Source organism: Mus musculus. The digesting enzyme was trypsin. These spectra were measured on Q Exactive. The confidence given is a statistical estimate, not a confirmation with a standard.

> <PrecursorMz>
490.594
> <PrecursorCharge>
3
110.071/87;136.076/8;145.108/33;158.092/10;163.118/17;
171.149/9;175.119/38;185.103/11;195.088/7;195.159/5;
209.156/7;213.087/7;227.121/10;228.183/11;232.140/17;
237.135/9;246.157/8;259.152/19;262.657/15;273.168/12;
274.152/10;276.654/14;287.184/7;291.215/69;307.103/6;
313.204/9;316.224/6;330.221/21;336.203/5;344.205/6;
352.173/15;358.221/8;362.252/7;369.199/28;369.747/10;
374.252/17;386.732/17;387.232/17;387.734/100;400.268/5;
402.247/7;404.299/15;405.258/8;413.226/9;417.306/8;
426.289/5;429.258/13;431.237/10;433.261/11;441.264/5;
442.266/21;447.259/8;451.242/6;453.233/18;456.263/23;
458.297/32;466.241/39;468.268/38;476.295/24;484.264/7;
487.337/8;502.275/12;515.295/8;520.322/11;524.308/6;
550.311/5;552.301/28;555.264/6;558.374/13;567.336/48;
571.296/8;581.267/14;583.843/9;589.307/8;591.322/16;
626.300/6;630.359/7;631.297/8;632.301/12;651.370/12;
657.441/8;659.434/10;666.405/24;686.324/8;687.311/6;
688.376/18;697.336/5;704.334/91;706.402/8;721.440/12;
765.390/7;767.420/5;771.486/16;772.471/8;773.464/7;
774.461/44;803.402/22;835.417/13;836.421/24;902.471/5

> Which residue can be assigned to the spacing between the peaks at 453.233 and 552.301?
They sit 99.068 apart, and that matches valine (V) (residue mass 99.068).

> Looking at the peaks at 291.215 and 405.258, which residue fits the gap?
For a gap of 114.043, the match is asparagine (N), with residue mass 114.043.

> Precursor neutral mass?
The expression (m/z − 1.00728) × 3 evaluates to 1468.760 Da.

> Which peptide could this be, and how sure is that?
(+144.10)-NHGVVMPDANK(+144.10)
Conf.: probable, 90%

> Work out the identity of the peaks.
mz,ion
110.071,H immonium
145.108,whole tag
227.121,b3^2
259.152,b1
276.654,b4^2
291.215,y1
405.258,y2
453.233,b3
476.295,y3
524.308,a4
552.301,b4
591.322,y4
651.370,b5
688.376,y5
765.390,b6-17

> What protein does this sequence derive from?
Methylmalonate-semialdehyde/malonate-semialdehyde dehydrogenase [acylating], mitochondrial (Aldh6a1, Q9EQ20), residues 288 to 298.

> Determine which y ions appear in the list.
y1, y2, y3, y4 and y5.

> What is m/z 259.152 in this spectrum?
The peak at m/z 259.152 is b1: the first residue (N), charge 1+.